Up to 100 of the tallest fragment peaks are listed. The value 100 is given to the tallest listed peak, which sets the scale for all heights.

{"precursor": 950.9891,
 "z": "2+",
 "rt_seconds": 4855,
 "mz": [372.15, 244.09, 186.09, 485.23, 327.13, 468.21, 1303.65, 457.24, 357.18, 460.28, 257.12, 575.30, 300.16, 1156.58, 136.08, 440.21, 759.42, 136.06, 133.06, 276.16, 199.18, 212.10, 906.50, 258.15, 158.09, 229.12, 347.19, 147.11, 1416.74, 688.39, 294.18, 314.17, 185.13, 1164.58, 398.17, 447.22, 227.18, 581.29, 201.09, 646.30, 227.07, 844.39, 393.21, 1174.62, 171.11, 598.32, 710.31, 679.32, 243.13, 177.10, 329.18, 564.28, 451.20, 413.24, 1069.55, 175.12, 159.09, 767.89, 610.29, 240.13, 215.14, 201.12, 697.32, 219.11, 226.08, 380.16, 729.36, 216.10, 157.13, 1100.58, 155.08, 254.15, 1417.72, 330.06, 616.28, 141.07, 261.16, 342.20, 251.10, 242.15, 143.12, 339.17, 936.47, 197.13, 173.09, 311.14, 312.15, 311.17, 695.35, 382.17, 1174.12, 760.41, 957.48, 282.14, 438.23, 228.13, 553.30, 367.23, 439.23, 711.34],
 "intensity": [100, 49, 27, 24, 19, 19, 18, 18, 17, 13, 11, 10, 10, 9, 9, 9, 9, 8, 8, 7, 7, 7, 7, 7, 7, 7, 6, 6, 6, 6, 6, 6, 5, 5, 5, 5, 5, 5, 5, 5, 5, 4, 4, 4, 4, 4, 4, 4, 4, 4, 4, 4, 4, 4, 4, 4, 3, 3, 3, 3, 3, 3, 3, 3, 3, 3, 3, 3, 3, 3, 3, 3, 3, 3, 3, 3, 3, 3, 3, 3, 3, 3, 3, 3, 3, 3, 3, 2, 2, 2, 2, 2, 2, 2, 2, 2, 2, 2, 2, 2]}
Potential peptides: {"[Carbamidomethyl]-AGADLIFSYFALDLAEK": 0.70}
Precursor neutral mass: 1899.964 Da
Matched peaks: 136.08 -> Imm-Y, 147.11 -> y_1, 157.13 -> internal-AL-28, 158.09 -> a_2, 173.09 -> internal-AE-28, 185.13 -> internal-AL, 186.09 -> b_2, 199.18 -> internal-LI-28, 201.09 -> internal-AE, 219.11 -> internal-FA, 227.18 -> internal-LI, 244.09 -> internal-GAD, 251.10 -> internal-SY, 257.12 -> b_3, 258.15 -> y_2-18, 261.16 -> internal-IF, 276.16 -> y_2, 300.16 -> internal-ADL, 311.14 -> internal-YF, 314.17 -> internal-LAE, 329.18 -> y_3-18, 342.20 -> internal-DLI, 347.19 -> y_3, 357.18 -> internal-GADL, 372.15 -> b_4, 380.16 -> internal-FSY-18, 382.17 -> internal-YFA, 398.17 -> internal-FSY, 413.24 -> internal-ADLI, 447.22 -> internal-FALD, 457.24 -> a_5, 460.28 -> y_4, 485.23 -> b_5, 575.30 -> y_5, 598.32 -> b_6, 688.39 -> y_6, 759.42 -> y_7, 906.50 -> y_8, 1069.55 -> y_9, 1156.58 -> y_10, 1303.65 -> y_11, 1416.74 -> y_12

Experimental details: Origin (species): Escherichia coli. The peptides result from digestion with trypsin. Instrument and fragmentation method: Q Exactive, HCD.